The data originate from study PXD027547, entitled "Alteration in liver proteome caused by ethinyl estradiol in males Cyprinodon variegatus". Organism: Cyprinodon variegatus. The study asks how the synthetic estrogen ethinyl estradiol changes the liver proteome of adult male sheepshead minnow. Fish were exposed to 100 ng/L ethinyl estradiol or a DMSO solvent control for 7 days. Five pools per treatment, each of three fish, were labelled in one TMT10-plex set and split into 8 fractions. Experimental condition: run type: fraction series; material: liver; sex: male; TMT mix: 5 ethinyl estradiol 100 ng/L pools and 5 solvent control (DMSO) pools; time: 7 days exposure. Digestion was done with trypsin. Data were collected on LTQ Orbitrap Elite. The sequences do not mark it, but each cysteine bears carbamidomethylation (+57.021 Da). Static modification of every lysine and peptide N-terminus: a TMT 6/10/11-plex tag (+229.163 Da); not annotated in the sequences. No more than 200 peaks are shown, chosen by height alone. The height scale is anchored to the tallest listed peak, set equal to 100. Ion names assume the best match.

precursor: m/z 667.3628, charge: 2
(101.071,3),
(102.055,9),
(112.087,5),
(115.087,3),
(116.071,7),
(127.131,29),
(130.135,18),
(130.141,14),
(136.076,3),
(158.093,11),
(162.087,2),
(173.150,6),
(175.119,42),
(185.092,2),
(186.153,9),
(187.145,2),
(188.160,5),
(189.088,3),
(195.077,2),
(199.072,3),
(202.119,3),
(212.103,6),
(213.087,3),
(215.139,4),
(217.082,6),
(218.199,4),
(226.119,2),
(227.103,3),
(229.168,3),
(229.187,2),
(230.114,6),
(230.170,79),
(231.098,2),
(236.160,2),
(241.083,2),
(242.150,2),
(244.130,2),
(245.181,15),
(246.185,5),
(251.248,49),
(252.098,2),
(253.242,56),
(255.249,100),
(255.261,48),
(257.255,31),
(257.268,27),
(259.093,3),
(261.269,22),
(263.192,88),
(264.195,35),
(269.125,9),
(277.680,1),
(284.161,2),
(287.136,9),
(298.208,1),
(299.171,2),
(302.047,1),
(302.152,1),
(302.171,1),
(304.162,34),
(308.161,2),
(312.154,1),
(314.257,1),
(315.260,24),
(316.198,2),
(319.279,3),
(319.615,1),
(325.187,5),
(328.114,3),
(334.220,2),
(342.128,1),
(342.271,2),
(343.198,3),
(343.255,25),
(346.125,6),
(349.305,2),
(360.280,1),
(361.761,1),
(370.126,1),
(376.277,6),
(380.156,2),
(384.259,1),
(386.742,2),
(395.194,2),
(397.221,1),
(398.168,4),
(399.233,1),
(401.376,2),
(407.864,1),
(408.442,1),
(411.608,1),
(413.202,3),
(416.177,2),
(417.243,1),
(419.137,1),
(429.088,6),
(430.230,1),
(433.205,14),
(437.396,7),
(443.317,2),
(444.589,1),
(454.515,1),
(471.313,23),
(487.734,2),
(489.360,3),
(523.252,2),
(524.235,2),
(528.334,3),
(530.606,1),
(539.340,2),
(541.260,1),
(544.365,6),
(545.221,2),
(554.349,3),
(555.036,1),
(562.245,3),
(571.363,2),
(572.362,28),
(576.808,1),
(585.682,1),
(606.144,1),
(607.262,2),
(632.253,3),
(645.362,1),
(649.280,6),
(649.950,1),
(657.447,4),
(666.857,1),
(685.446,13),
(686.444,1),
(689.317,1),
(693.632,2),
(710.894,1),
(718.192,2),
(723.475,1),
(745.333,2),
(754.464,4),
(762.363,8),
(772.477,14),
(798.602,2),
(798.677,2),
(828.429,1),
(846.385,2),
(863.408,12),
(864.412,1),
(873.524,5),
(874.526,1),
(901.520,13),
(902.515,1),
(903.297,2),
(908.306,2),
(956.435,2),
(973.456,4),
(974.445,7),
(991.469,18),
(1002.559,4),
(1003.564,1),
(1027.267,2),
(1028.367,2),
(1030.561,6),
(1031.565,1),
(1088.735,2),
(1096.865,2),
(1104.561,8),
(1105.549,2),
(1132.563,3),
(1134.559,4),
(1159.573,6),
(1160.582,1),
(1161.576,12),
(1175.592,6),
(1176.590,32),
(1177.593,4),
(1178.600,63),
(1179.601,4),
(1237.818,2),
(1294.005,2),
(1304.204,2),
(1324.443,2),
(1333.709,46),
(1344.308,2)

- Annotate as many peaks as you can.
  175.12 = y1, 304.16 = y2, 433.21 = y3, 562.25 = y4, 649.28 = y5, 762.36 = y6, 863.41 = y7, 991.47 = y8, 343.26 = b1, 471.31 = b2, 572.36 = b3, 685.45 = b4, 772.48 = b5, 901.52 = b6, 1030.56 = b7, 158.09 = y1-NH3, 287.14 = y2-NH3, 416.18 = y3-NH3, 545.22 = y4-NH3, 632.25 = y5-NH3, 745.33 = y6-NH3, 846.39 = y7-NH3, 973.46 = y8-H2O, 974.45 = y8-NH3, 554.35 = b3-H2O, 754.46 = b5-H2O, 315.26 = a1, 443.32 = a2, 544.37 = a3, 657.45 = a4, 873.52 = a6, 1333.71 = p, 284.16 = internal TLS-H2O, 302.17 = internal TLS, 325.19 = internal QTL-H2O, 328.11 = internal SEE-H2O, 343.20 = internal QTL, 346.13 = internal SEE, 430.23 = internal QTLS, 101.07 = imm Q, 102.06 = imm E, 112.09 = imm R-NH3, 230.17 = intact tag, 127.13 = reporter, 130.14 = reporter, 130.14 = reporter, 686.44 = b4 iso1, 864.41 = y7 iso1, 874.53 = a6 iso1, 1031.57 = b7 iso1

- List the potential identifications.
  #1 IQTLSEEER	very high, 99%

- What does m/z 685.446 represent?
  m/z 685.446 is identified as b4, representing the first 4 residues (IQTL), charge 1+.

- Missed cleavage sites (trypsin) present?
  No site was missed.